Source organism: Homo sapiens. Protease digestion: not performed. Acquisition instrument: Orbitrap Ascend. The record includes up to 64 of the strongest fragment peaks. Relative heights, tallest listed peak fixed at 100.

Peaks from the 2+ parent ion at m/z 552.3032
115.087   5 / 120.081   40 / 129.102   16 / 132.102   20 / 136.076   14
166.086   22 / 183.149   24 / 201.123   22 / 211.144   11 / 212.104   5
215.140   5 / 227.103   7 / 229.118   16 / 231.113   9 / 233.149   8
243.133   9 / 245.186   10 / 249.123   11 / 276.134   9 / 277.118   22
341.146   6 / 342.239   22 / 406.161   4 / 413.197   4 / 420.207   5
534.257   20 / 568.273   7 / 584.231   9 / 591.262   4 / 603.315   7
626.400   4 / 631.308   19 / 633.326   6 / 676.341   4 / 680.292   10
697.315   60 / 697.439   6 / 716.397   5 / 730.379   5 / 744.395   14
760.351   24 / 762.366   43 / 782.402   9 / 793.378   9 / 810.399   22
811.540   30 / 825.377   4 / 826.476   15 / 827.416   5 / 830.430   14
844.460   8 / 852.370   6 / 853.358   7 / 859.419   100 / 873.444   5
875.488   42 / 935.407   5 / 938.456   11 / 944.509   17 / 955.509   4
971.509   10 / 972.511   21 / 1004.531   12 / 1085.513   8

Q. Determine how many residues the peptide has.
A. 9 residues in total.

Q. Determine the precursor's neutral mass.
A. The expression (m/z − 1.00728) × 2 evaluates to 1102.592 Da.

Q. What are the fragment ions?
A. 859.419: b7+, 762.366: b6+, 875.488: y7+, 120.081: immonium F, 342.239: y3+, 201.123: a2+, 972.511: b8+, 132.102: y1+, 534.257: internal-EKEF, 944.509: a8+, 229.118: b2+, 1004.531: y8+, 245.186: y2+, 633.326: b5+, 406.161: internal-EFE

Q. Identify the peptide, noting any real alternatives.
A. VEKEFEPLL [0.99]

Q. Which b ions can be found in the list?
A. b2, b5, b6, b7 and b8.

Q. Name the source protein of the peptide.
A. Endoplasmin (HSP90B1, P14625), residues 611 to 619.

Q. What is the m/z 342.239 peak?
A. At m/z 342.239 the ion is y3+, which denotes the last 3 residues (PLL), charge 1+.

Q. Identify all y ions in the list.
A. y1, y2, y3, y7 and y8.